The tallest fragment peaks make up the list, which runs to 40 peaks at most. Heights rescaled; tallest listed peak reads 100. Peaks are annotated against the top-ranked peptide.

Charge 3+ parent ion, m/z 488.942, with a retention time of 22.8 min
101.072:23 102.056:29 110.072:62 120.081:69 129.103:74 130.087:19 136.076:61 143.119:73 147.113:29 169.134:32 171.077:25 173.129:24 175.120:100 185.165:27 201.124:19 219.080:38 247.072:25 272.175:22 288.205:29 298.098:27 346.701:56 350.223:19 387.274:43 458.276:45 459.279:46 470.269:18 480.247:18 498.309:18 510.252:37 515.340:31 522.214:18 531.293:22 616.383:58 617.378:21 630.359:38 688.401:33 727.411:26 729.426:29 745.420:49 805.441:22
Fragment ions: y1 (175.120), H immonium (110.072), y5 (616.383), y6 (745.420), y3 (387.274), b4 (510.252), y4 (515.340), E immonium (102.056), y2 (288.205), a2 (185.165), y6-H2O (727.411), Q immonium (101.072), b3 (350.223), y4-NH3 (498.309)
Leading candidate: LVHC[+57.0215]PIETQVLR
Estimated confidence: 0.99
Mods: carbamidomethylation on C4
Calculated monoisotopic mass: 1463.7919 Da
Intensity explained: 38%
Bonds covered: 8 of 11
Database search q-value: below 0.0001
Protein: Retinoic acid receptor responder protein 2 (RARRES2, Q99969)
Residues: 114-125
Species: Homo sapiens
Precursor neutral mass: 1463.804 Da
Order taken from the database: L1-H3, P5-I6

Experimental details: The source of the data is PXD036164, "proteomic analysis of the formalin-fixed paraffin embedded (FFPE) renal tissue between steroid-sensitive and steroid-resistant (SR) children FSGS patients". The origin of the sample is Homo sapiens. Pediatric focal segmental glomerulosclerosis patients were compared by steroid response to find proteins and pathways linked to steroid resistance. Formalin-fixed paraffin-embedded renal biopsies from steroid-sensitive and steroid-resistant patients were profiled by label-free LC-MS/MS proteomics. Conditions of this sample: material: kidney biopsy, formalin-fixed paraffin-embedded; clinical group: focal segmental glomerulosclerosis (children). Proteins were subjected to digestion with trypsin. Spectra were recorded on Q Exactive HF using HCD fragmentation.